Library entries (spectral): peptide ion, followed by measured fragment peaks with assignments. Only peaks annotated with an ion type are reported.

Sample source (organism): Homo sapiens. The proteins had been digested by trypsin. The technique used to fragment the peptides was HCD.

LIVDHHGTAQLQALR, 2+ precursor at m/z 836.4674
175.12, 23% <y1>
199.18, 22% <a2>
227.17, 22% <b2>
288.20, 9% <y2>
352.16, 5% <int. VDH>
539.30, 4% <y10-NH3 2+>
547.81, 25% <y10 2+>
550.33, 21% <a5>
578.33, 22% <b5>
600.39, 5% <y5>
607.33, 5% <y11-H2O 2+>
616.34, 55% <y11 2+>
665.35, 5% <y12-NH3 2+>
673.86, 17% <y12 2+>
687.39, 20% <a6>
714.38, 11% <y13-H2O 2+>
715.39, 19% <b6>
723.38, 24% <y13 2+>
779.93, 4% <y14 2+>
780.43, 5% <y14 2+ isotope>
799.49, 15% <y7>
827.46, 54% <parent-H2O 2+>
873.47, 5% <b8>
900.54, 16% <y8>
944.49, 6% <b9>
957.55, 100% <y9>
1094.61, 70% <y10>
1231.67, 10% <y11>
Assignment confidence: 0.99

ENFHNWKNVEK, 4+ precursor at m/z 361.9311
110.07, 100% <immonium H>
120.08, 50% <immonium F>
129.10, 100% <y1-H2O>
130.07, 33% <y2-NH3 2+>
130.09, 42% <y1-NH3>
147.11, 37% <y1>
159.09, 20% <immonium W>
226.08, 6% <b2-H2O>
258.15, 44% <y2-H2O>
276.16, 19% <y2>
309.18, 4% <y5 2+>
375.22, 9% <y3>
399.18, 6% <int. NFH>
472.24, 4% <y4-NH3>
489.27, 27% <y4>
527.24, 4% <b8-NH3 2+>
617.36, 5% <y5>
Assignment confidence: 0.99

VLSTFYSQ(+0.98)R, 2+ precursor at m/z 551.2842
112.09, 3% <immonium R-NH3>
120.08, 36% <immonium F>
136.08, 31% <immonium Y>
158.09, 10% <y1-NH3>
173.13, 3% <int. LS-CO>
175.12, 50% <y1>
183.11, 3% <int. LS-H2O>
185.17, 88% <a2>
189.09, 4% <int. ST>
195.15, 14% <b2-H2O>
201.12, 13% <int. LS>
213.16, 26% <b2>
217.08, 6% <int. SQ(+0.98)>
231.11, 3% <int. TF-H2O>
249.12, 2% <int. TF>
282.18, 3% <b3-H2O>
318.14, 10% <int. STF-H2O>
336.15, 3% <int. STF>
373.18, 2% <y3-H2O>
374.17, 6% <y3-NH3>
391.19, 9% <y3>
537.24, 4% <y4-NH3>
554.26, 24% <y4>
701.33, 19% <y5>
802.37, 12% <y6>
871.41, 3% <y7-H2O>
889.41, 100% <y7>
1002.50, 22% <y8>
Assignment confidence: 0.99

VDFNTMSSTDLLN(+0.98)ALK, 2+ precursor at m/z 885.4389
120.08, 100% <immonium F>
129.10, 9% <y1-H2O>
130.09, 8% <y1-NH3>
147.11, 17% <y1>
187.11, 9% <a2>
188.10, 3% <int. NT-CO>
198.09, 8% <int. NT-H2O>
205.10, 3% <int. TM-CO>
215.10, 31% <b2>
216.10, 17% <int. NT>
229.12, 4% <int. DL>
233.10, 4% <int. TM>
234.12, 5% <int. FN-CO>
260.20, 11% <y2>
262.12, 30% <int. FN>
300.16, 4% <int. LN(+0.98)A>
331.23, 18% <y3>
345.16, 11% <int. FNT-H2O>
362.17, 12% <b3>
363.17, 15% <int. FNT>
377.15, 7% <int. DFN>
434.17, 3% <int. NTMS>
446.26, 25% <y4>
476.22, 9% <b4>
478.19, 10% <int. DFNT>
559.25, 12% <b5-H2O>
559.35, 15% <y5>
577.26, 9% <b5>
638.83, 11% <y12-H2O 2+>
672.43, 16% <y6>
690.29, 6% <b6-H2O>
695.85, 5% <y13-H2O 2+>
696.35, 6% <y13-NH3 2+>
769.38, 6% <y14-H2O 2+>
787.46, 11% <y7>
827.39, 3% <y15-NH3 2+>
876.93, 4% <parent-NH3 2+>
888.51, 17% <y8>
975.54, 32% <y9>
1044.56, 3% <y10-H2O>
1062.57, 77% <y10>
1193.61, 38% <y11>
1276.65, 3% <y12-H2O>
1294.66, 20% <y12>
1391.67, 3% <y13-NH3>
1408.70, 6% <y13>
Assignment confidence: 0.99